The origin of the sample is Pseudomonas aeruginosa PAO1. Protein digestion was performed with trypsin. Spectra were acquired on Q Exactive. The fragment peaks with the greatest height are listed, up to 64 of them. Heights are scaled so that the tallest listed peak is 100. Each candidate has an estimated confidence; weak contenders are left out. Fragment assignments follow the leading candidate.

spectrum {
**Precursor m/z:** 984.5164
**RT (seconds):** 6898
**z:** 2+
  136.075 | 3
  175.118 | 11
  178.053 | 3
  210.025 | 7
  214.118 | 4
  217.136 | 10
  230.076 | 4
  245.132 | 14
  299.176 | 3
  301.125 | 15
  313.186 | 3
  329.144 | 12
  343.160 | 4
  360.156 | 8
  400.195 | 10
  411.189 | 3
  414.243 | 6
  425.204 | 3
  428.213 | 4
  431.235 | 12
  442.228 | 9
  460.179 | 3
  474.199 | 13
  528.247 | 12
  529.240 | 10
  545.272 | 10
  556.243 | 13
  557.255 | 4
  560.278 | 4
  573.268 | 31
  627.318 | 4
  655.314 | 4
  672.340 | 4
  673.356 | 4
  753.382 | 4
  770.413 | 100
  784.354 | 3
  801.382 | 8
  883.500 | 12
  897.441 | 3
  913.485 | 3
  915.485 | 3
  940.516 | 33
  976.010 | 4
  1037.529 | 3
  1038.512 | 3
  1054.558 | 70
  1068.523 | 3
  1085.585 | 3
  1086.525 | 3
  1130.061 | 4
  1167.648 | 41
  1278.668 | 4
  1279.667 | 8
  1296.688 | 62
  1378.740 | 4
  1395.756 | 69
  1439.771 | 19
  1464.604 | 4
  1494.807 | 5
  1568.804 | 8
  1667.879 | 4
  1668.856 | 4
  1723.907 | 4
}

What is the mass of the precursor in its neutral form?
Using (m/z − 1.00728) × 2, the mass is 1967.018 Da.

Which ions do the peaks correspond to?
y1: 175.118
y3: 431.235
y4: 560.278
y5: 673.356
y6: 770.413
y7: 883.500
y8: 940.516
y9: 1054.558
y10: 1167.648
y11: 1296.688
y12: 1395.756
y13: 1494.807
y15: 1723.907
b2: 245.132
b3: 360.156
b4: 474.199
b5: 573.268
b6: 672.340
b7: 801.382
y6-NH3: 753.382
y9-NH3: 1037.529
y11-H2O: 1278.668
y11-NH3: 1279.667
y12-NH3: 1378.740
b5-NH3: 556.243
b6-NH3: 655.314
b7-NH3: 784.354
b8-NH3: 897.441
a2: 217.136
a5: 545.272
parent-NH3^2: 976.010
int. NV: 214.118
int. DN: 230.076
int. NVV: 313.186
int. DNV: 329.144
int. LDN: 343.160
int. DNVV: 428.213
int. LDNV: 442.228

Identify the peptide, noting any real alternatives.
#1 MLDNVVEINGLPLEQQR, 99%